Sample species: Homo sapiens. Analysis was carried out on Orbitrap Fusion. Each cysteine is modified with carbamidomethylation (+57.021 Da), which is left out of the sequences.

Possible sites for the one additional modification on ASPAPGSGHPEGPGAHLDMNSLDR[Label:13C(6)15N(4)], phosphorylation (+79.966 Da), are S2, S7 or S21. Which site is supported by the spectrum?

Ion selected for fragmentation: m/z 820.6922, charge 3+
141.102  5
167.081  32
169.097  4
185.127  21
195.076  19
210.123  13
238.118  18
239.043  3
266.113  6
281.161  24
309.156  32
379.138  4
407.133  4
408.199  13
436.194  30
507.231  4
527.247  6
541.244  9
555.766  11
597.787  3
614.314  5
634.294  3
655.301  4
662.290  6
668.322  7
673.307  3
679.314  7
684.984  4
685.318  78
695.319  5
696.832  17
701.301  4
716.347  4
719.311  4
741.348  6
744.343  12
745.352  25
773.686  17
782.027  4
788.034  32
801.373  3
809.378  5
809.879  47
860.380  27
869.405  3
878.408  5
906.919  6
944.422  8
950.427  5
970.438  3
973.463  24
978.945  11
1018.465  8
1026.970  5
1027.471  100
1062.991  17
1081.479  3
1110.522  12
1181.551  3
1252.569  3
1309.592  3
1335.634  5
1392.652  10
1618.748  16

The site that agrees with y18++ at 950.427, y19++ at 978.945 and y21++ at 1062.991 is S2 and not S7. Ion evidence (y6+ at 745.352, y15++ at 809.879 and y7+ at 860.380) fits S2, not S21. The modification is located at S2, i.e. AS[Phospho]PAPGSGHPEGPGAHLDMNSLDR[Label:13C(6)15N(4)].

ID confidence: 0.99
Identified fragments:
141.10 int PA-CO
169.10 int PA
185.13 y1+
238.12 b3-H3PO4+
239.04 b2+
309.16 b4-H3PO4+
379.14 a4+
407.13 b4+
436.19 int PGSGH
555.77 y9++
614.31 y5+
668.32 y12++
695.32 b16-H3PO4++
696.83 y13++
741.35 y22+++
744.34 b9-H3PO4+
745.35 y6+
788.03 parent-H3PO4+++
801.37 y15-NH3++
809.38 b18-H3PO4++
809.88 y15++
860.38 y7+
869.41 y16-H2O++
878.41 y16++
906.92 y17++
950.43 y18++
970.44 b11-H3PO4+
973.46 y8+
978.95 y19++
1018.47 y20-H2O++
1027.47 y20++
1062.99 y21++
1110.52 y9+
1181.55 y10+
1252.57 b15-H3PO4+
1335.63 y12+
1392.65 y13+
1618.75 y15+